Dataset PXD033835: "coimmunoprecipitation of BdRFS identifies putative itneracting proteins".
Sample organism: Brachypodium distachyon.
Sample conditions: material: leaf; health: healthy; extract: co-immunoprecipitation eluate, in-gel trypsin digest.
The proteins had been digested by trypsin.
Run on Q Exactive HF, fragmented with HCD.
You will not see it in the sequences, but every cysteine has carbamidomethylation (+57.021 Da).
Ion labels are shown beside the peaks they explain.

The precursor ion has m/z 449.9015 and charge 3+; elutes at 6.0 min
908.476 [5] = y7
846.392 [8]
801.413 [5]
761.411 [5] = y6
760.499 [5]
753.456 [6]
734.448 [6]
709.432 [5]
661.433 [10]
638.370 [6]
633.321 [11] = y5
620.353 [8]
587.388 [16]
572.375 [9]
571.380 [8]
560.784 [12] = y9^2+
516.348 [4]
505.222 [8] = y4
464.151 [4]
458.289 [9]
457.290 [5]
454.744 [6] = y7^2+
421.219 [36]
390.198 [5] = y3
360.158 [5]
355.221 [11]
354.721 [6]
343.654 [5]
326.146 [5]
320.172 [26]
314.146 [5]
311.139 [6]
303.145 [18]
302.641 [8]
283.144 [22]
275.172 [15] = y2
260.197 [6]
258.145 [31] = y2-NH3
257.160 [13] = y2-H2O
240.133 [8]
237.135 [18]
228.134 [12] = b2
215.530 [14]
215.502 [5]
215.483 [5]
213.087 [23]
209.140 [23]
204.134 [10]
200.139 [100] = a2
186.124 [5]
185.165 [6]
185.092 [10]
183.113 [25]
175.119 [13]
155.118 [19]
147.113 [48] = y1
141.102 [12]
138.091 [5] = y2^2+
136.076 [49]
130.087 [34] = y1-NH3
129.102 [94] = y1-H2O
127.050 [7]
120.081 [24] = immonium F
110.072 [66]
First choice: NLPDFKKDDQK (prob. 0.99)
Chemical formula: C59H94N16O20; Precursor mass error: -0.3 ppm; Share of listed intensity explained: 42%; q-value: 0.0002; Measured neutral mass: 1346.683 Da; Stretches of unproven order: N1-L2, P3-D4